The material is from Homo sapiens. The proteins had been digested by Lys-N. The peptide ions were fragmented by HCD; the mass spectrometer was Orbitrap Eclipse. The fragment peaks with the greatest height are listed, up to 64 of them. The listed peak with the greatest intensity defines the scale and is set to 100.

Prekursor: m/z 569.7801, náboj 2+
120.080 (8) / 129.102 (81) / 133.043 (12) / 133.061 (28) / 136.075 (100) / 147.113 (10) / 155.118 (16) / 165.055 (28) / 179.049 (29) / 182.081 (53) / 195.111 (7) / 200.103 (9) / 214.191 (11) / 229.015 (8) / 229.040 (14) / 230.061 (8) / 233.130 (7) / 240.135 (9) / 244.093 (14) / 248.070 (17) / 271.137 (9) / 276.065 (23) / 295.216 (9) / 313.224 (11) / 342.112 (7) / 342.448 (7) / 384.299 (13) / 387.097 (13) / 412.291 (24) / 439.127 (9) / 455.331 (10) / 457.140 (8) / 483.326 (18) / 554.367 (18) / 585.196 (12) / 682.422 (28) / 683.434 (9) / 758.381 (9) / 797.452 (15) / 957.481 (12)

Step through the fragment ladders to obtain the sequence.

The neutral mass is 1137.546 Da for the 2+ precursor at m/z 569.7801.

Series: y; read from: C-terminus; start: water plus a proton (19.018):
y1 182.081: +163.063 = Y
y2 342.112: +160.031 = C(+57.02)
y3 457.140: +115.028 = a mass that would fit D
y4 585.196: +128.056 = Q
What is left from the last y ion to MH+: 553.36 = an unassigned stretch

Take a proton (1.007) as the start and read the b series from the N-terminus:
b? 313.224: +312.217 = a mass that would fit R + R
b? 412.291: +99.067 = V
b? 483.326: +71.035 = A
b? 554.367: +71.041 = A
b? 682.422: +128.055 = Q
b? 797.452: +115.030 = a mass that would fit D
b? 957.481: +160.029 = C(+57.02)
From the end of the b ladder to the whole peptide (MH+, less water): 163.06 = Y

These singly charged ions give only part of the sequence: <312.217>VAAQ<115.030>C(+57.02)Y.

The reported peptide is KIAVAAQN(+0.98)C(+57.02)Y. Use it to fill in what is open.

KIA weighs 312.216, for the gap of 312.217.
N(+0.98) weighs 115.027, for the gap of 115.030.
Peptide mass: 1137.549 Da (calculated).

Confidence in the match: 99%
Ions assigned:
y1 182.081
y2 342.112
y3 457.140
y4 585.196
b3 313.224
b4 412.291
b5 483.326
b6 554.367
b7 682.422
b8 797.452
b9 957.481
y3-H2O 439.127
b3-H2O 295.216
a2 214.191
a4 384.299
a5 455.331
int. AQ 200.103
int. QN(+0.98) 244.093
int. N(+0.98)C(+57.02)-CO 248.070
int. N(+0.98)C(+57.02) 276.065
imm. C(cam) 133.043
imm. Y 136.075